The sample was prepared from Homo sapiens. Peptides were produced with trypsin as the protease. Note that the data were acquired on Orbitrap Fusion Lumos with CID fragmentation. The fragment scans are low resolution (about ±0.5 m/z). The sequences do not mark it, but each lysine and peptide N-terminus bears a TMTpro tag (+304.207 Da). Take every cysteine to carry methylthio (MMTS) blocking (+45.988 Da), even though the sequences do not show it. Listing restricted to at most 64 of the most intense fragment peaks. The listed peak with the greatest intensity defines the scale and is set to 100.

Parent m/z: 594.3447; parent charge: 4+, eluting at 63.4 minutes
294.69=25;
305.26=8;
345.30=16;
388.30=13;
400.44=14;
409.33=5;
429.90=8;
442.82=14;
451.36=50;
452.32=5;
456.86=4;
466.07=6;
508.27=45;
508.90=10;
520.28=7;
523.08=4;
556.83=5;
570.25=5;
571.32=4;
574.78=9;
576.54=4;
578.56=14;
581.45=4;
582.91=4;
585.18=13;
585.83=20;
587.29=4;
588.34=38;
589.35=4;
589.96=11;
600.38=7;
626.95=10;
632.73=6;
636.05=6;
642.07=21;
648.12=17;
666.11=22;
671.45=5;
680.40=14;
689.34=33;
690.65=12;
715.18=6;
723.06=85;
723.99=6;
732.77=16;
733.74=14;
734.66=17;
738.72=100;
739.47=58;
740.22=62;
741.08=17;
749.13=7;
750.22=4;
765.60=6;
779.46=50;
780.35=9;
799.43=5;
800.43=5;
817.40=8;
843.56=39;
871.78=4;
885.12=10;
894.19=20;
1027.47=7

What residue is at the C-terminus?
That is lysine (K).

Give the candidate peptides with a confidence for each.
{"FKMPSMNIQTHK": "99%"}

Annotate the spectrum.
723.06 (b7++); 779.46 (b8++); 451.36 (y1); 508.27 (b3++); 843.56 (b9++); 588.34 (y2); 689.34 (y3); 294.69 (y2++); 666.11 (b6++); 642.07 (y11+++ or b11+++); 894.19 (b10++); 345.30 (y3++); 442.82 (b2++); 680.40 (y9++); 589.96 (p-H2O++++); 885.12 (b10-H2O++); 817.40 (y4); 600.38 (b5++); 556.83 (b4++); 800.43 (y4-NH3); 409.33 (y4++); 799.43 (y4-H2O); 589.35 (y2 isotope)